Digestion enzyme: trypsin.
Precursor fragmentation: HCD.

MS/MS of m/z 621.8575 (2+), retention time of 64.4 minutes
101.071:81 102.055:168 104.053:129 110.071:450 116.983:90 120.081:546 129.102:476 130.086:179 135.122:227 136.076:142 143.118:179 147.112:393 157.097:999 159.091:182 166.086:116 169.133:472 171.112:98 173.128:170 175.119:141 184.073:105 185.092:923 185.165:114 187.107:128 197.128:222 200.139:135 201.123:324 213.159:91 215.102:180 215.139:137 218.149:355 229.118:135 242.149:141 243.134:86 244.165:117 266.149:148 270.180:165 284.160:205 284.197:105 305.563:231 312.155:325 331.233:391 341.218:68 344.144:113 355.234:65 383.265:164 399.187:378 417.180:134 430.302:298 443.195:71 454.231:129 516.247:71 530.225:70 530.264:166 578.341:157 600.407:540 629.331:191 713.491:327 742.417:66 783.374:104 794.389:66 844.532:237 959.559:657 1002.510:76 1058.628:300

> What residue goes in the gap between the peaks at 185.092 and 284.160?
Measured gap 99.068 versus residue mass 99.068: a match to valine (V).

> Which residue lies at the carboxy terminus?
K (lysine).

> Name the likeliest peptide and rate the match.
SPVDMLGIVLAK
How sure: 99%

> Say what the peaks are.
147.11 (y1) | 218.15 (y2) | 331.23 (y3) | 430.30 (y4) | 600.41 (y6) | 713.49 (y7) | 844.53 (y8) | 959.56 (y9) | 1058.63 (y10) | 578.34 (y11(2+)) | 185.09 (b2) | 284.16 (b3) | 399.19 (b4) | 530.23 (b5) | 129.10 (y1-H2O) | 130.09 (y1-NH3) | 200.14 (y2-H2O) | 201.12 (y2-NH3) | 266.15 (b3-H2O) | 157.10 (a2) | 143.12 (internal-LG-CO) | 169.13 (internal-PV-CO) | 171.11 (internal-LG) | 185.17 (internal-IV-CO) | 187.11 (internal-VD-CO) | 197.13 (internal-PV) | 213.16 (internal-IV) | 215.10 (internal-VD) | 270.18 (internal-GIV) | 284.20 (internal-LGI) | 312.16 (internal-PVD) | 383.27 (internal-LGIV) | 417.18 (internal-DMLG) | 443.20 (internal-PVDM) | 104.05 (immonium M)

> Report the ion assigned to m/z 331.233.
That's y3 at m/z 331.233, in other words the last 3 residues (LAK), charge 1+.

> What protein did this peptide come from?
Nebulin (Neb, A0A571BF58), residues 3569 to 3580.